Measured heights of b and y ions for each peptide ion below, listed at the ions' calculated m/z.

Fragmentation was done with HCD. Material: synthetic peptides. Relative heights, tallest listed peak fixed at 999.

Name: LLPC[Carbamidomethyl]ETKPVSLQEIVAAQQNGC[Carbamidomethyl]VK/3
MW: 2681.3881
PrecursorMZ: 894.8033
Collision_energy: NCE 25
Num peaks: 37
147.1128 148 y1
227.1754 226 b2
246.1812 82 y2
406.2119 75 y3
417.2003 27 y7 2+
452.7189 30 y8 2+
463.2333 159 y4
470.2520 20 b8 2+
488.2375 52 y9 2+
537.7717 110 y10 2+
577.2762 231 y5
594.3137 45 y11 2+
613.3014 53 b5
683.8736 97 b12 2+
705.3348 311 y6
714.3491 72 b6
722.8643 21 y13 2+
748.3949 523 b13 2+
804.9369 285 b14 2+
833.3934 434 y7
842.4440 64 b7
854.4711 144 b15 2+
889.9897 93 b16 2+
904.4305 833 y8
925.5082 54 b17 2+
975.4677 999 y9
1053.5668 26 b19 2+
1074.5360 556 y10
1125.5973 35 b10
1187.6201 118 y11
1228.6172 396 y22 2+
1238.6813 54 b11
1316.6627 87 y12
1366.7399 34 b12
1444.7213 30 y13
1495.7825 64 b13
1608.8666 40 b14

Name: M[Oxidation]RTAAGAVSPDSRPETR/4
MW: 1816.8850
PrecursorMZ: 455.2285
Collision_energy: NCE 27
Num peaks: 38
175.1190 12 y1
203.0994 2 b3 2+
238.6179 9 b4 2+
251.6346 2 y4 2+
274.1365 15 b5 2+
276.1666 108 y2
302.6472 33 b6 2+
304.1438 2 b2
319.8298 202 y8 3+
329.6852 3 y5 2+
338.1658 97 b7 2+
348.8405 74 y9 3+
373.2012 349 y6 2+
381.8633 10 y10 3+
387.7000 26 b8 2+
405.1915 10 b3
405.5423 2 y11 3+
424.5495 2 y12 3+
430.7147 76 y7 2+
431.2160 75 b9 2+
448.2285 10 y13 3+
476.2286 103 b4
479.2411 591 y8 2+
479.7424 251 b10 2+
502.2620 21 y4
522.7571 999 y9 2+
547.2657 80 b5
557.6238 3 y16 3+
572.2913 424 y10 2+
604.2872 212 b6
607.8098 76 y11 2+
636.3206 179 y12 2+
671.8391 22 y13 2+
675.3243 450 b7
745.3951 2 y6
774.3927 64 b8
860.4221 2 y7
861.4247 15 b9

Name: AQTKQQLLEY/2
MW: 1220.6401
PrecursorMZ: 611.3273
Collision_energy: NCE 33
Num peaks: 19
182.0812 981 y1
200.1030 627 b2
301.1506 158 b3
311.1237 189 y2
343.1850 283 b6 2+
399.7271 258 b7 2+
424.2078 84 y3
429.2456 49 b4
456.2691 24 b8 2+
511.7795 22 y8 2+
557.3042 255 b5
665.3505 32 y5
685.3628 896 b6
793.4091 17 y6
798.4468 999 b7
911.5309 281 b8
921.5040 97 y7
1022.5517 248 y8
1040.5735 73 b9

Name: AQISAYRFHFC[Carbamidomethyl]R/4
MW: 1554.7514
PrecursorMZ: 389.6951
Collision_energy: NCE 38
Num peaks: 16
175.1190 560 y1
200.1030 163 b2
310.1421 140 y4 2+
335.1496 256 y2
383.6763 58 y5 2+
386.1871 22 y8 3+
415.1978 25 y9 3+
461.2205 30 b11 3+
461.7269 68 y6 2+
482.2180 509 y3
543.2585 376 y7 2+
578.7771 321 y8 2+
619.2769 375 y4
622.2931 999 y9 2+
678.8351 17 y10 2+
766.3453 412 y5

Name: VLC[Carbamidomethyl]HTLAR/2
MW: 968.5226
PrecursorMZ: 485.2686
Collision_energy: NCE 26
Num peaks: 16
175.1190 76 y1
213.1598 188 b2
246.1561 50 y2
299.1770 122 y5 2+
359.2401 76 y3
373.1904 108 b3
379.1923 999 y6 2+
435.7343 654 y7 2+
460.2878 256 y4
510.2493 36 b4
597.3467 490 y5
611.2970 28 b5
724.3810 21 b6
757.3774 878 y6
795.4182 28 b7
870.4614 84 y7

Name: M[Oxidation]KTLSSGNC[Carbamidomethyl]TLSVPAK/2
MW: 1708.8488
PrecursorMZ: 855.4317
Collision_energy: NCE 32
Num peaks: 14
147.1128 261 y1
218.1499 105 y2
276.1376 250 b2
315.2027 999 y3
377.1853 172 b3
414.2711 68 y4
490.2694 54 b4
501.3031 64 y5
577.3014 54 b5
614.3872 57 y6
1133.5619 101 y11
1220.5940 181 y12
1296.5923 71 b12
1333.6780 103 y13